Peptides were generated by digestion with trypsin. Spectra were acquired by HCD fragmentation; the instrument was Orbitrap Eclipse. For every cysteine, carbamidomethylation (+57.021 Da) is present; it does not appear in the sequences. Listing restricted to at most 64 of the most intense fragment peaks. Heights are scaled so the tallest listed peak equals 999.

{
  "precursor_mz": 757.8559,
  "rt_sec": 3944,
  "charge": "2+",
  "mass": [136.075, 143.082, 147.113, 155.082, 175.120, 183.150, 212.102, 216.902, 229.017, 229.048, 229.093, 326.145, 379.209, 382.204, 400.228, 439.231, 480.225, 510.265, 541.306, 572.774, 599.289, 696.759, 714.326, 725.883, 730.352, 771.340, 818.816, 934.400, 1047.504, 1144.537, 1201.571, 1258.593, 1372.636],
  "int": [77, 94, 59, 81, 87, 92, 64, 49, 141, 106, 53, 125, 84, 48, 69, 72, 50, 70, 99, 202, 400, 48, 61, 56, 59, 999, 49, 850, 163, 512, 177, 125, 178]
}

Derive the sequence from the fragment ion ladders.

Converting the precursor at m/z 757.8559 (2+) to neutral mass gives 1513.697 Da.

Reading from the C-terminal end, the y series starts at water plus a proton (19.018):
y1 175.120: +156.102 = R
y3 379.209: +204.089 = a gap that could be F + G
y5 599.289: +220.080 = a gap that could be G + Y
y6 714.326: +115.037 = D
y7 771.340: +57.014 = G
y8 934.400: +163.060 = Y
y10 1144.537: +210.137 = a gap that could be L/I + P
y11 1201.571: +57.034 = G
y12 1258.593: +57.022 = G
y? 1372.636: +114.043 = tentatively N, or G + G
Delta mass, final y ion to intact peptide (MH+): 142.07 = tentatively A + A

The steps fix {142.07}{114.043}GG{210.137}YGD{220.080}{204.089}R, where a mass stands for residues that they leave open.

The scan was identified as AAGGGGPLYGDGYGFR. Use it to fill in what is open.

AA accounts for the 142.07 gap (calc. 142.074).
GG accounts for the 114.043 gap (calc. 114.043).
PL accounts for the 210.137 gap (calc. 210.137).
GY accounts for the 220.080 gap (calc. 220.085).
GF accounts for the 204.089 gap (calc. 204.090).
The whole peptide comes to 1513.695 Da, against 1513.697 measured.

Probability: 99%
Peak identities:
| m/z | ion |
|---|---|
| 771.340 | y7+ |
| 934.400 | y8+ |
| 1144.537 | y10+ |
| 599.289 | y5+ |
| 572.774 | y10++ |
| 1372.636 | y14+ |
| 1201.571 | y11+ |
| 1047.504 | y9+ |
| 1258.593 | y12+ |
| 143.082 | b2+ |
| 175.120 | y1+ |
| 379.209 | y3+ |
| 155.082 | GP internal |
| 136.075 | imm. Y |
| 212.102 | GGP internal |
| 714.326 | y6+ |
| 229.093 | GGGG internal |